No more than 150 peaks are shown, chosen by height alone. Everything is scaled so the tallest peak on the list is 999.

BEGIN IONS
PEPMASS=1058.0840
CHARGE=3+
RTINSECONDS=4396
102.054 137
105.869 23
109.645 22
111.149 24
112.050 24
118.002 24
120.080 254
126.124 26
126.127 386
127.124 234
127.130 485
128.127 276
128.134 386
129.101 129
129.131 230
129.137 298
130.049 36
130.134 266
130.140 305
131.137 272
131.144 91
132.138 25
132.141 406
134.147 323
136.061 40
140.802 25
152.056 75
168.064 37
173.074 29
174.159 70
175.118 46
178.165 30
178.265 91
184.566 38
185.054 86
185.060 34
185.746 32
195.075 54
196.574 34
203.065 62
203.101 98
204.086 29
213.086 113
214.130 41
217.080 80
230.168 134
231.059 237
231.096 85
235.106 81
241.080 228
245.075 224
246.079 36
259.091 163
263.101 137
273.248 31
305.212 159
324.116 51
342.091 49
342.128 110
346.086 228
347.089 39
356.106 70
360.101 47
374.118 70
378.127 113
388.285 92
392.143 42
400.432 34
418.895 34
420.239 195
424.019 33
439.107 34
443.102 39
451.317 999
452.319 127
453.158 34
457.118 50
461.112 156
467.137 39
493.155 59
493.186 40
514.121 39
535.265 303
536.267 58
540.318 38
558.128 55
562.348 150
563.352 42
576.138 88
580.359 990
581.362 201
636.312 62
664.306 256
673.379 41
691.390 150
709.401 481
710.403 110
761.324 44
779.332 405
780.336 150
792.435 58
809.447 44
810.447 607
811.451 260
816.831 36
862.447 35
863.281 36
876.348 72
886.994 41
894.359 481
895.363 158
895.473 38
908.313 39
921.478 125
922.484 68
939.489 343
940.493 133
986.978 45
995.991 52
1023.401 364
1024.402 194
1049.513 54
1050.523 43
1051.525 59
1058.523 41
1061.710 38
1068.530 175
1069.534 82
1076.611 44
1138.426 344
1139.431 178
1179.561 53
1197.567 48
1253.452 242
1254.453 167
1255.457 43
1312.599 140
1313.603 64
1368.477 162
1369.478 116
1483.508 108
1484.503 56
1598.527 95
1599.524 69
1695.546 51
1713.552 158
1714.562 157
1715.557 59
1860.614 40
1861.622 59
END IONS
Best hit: [TMTpro]-DDEDDEDDDDDDFDEEETEEK[TMTpro] (confidence 0.99)
Elemental formula: C114[13C]14H184N24[15N]4O65
Theoretical neutral mass: 3171.2304 Da
Error: -0.1 ppm
Precursor neutral mass: 3171.230 Da
Fragment assignments: 451.317 (y1), 580.359 (y2), 709.401 (y3), 810.447 (y4), 939.489 (y5), 1068.530 (y6), 1197.567 (y7), 1312.599 (y8), 420.239 (b1), 535.265 (b2), 664.306 (b3), 779.332 (b4), 894.359 (b5), 1023.401 (b6), 1138.426 (b7), 1253.452 (b8), 1368.477 (b9), 1483.508 (b10), 1598.527 (b11), 1713.552 (b12), 1860.614 (b13), 562.348 (y2-18), 691.390 (y3-18), 792.435 (y4-18), 921.478 (y5-18), 1179.561 (y7-18), 761.324 (b4-18), 876.348 (b5-18), 1695.546 (b12-18), 636.312 (a3), 203.065 (int(DD-28)), 203.101 (int(ET-28)), 213.086 (int(ET-18)), 217.080 (int(DE-28)), 231.059 (int(DD)), 231.096 (int(ET)), 235.106 (int(DF-28)), 241.080 (int(EE-18)), 245.075 (int(DE)), 259.091 (int(EE)), 263.101 (int(DF)), 342.091 (int(DED-18)), 346.086 (int(DDD)), 356.106 (int(DEE-18)), 360.101 (int(DED)), 374.118 (int(DEE)), 378.127 (int(DDF)), 392.143 (int(FDE)), 461.112 (int(DDDD)), 493.155 (int(DDDF)), 102.054 (immonium E), 120.080 (immonium F), 305.212 (intact tag), 126.124 (tag reporter), 126.127 (tag reporter), 127.124 (tag reporter), 127.130 (tag reporter), 128.127 (tag reporter), 128.134 (tag reporter), 129.131 (tag reporter), 129.137 (tag reporter), 130.134 (tag reporter), 130.140 (tag reporter), 131.137 (tag reporter), 131.144 (tag reporter), 132.138 (tag reporter), 132.141 (tag reporter), 134.147 (tag reporter), 246.079 (int(DE) 13C), 347.089 (int(DDD) 13C), 452.319 (y1 13C), 536.267 (b2 13C), 563.352 (y2-18 13C), 581.362 (y2 13C), 710.403 (y3 13C), 780.336 (b4 13C), 811.451 (y4 13C), 895.363 (b5 13C), 922.484 (y5-18 13C), 940.493 (y5 13C), 1024.402 (b6 13C), 1069.534 (y6 13C), 1139.431 (b7 13C), 1254.453 (b8 13C), 1255.457 (b8 13C2), 1313.603 (y8 13C), 1369.478 (b9 13C), 1484.503 (b10 13C), 1599.524 (b11 13C), 1714.562 (b12 13C), 1715.557 (b12 13C2), 1861.622 (b13 13C)

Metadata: Conditions of this sample: fraction: 1. Protease used: trypsin. Which fragmentation method? HCD.